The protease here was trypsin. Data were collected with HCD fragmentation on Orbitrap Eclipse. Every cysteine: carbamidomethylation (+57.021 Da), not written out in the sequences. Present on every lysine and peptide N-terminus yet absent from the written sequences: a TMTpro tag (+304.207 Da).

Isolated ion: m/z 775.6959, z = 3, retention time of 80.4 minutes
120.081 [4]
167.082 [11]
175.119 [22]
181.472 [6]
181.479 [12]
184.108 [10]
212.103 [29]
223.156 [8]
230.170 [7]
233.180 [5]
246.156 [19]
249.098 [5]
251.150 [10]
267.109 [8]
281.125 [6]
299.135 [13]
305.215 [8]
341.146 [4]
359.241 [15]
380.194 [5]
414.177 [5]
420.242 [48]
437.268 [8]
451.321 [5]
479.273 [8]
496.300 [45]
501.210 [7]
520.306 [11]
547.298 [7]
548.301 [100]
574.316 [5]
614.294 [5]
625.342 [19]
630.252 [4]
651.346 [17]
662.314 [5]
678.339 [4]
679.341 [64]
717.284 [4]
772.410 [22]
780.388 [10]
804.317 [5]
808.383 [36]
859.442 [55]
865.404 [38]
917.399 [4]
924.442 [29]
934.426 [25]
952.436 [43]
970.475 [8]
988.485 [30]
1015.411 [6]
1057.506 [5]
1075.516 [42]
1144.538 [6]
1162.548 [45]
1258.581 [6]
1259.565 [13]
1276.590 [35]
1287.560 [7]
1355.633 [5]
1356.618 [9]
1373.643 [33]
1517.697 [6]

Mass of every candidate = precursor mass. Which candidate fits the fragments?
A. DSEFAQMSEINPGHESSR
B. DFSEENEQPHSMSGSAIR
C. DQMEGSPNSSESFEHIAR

Result: C, DQMEGSPNSSESFEHIAR. Number of matched b and y ions: 3 for A, 5 for B and 19 for C.

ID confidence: near certain, 99%
What each peak is: {"F immonium": 120.081, "y1": 175.119, "internal-PN-CO": 184.108, "internal-PN": 212.103, "internal-HI-CO": 223.156, "y2": 246.156, "internal-EH-H2O": 249.098, "internal-HI": 251.150, "internal-EH": 267.109, "internal-SPN-H2O": 281.125, "internal-SPN": 299.135, "cleaved tag": 305.215, "y3": 359.241, "internal-EHI": 380.194, "internal-FEH": 414.177, "b1": 420.242, "y4-NH3": 479.273, "y4": 496.300, "internal-SFEH": 501.210, "a2": 520.306, "b2": 548.301, "y5": 625.342, "a3": 651.346, "b3-NH3": 662.314, "b3": 679.341, "y6": 772.410, "a4": 780.388, "b4": 808.383, "y7": 859.442, "b5": 865.404, "a6": 924.442, "b6-H2O": 934.426, "b6": 952.436, "y8-H2O": 970.475, "y8": 988.485, "y9-H2O": 1057.506, "y9": 1075.516, "y10-H2O": 1144.538, "y10": 1162.548, "y11-H2O": 1258.581, "y11-NH3": 1259.565, "y11": 1276.590, "y12-H2O": 1355.633, "y12-NH3": 1356.618, "y12": 1373.643, "y14": 1517.697}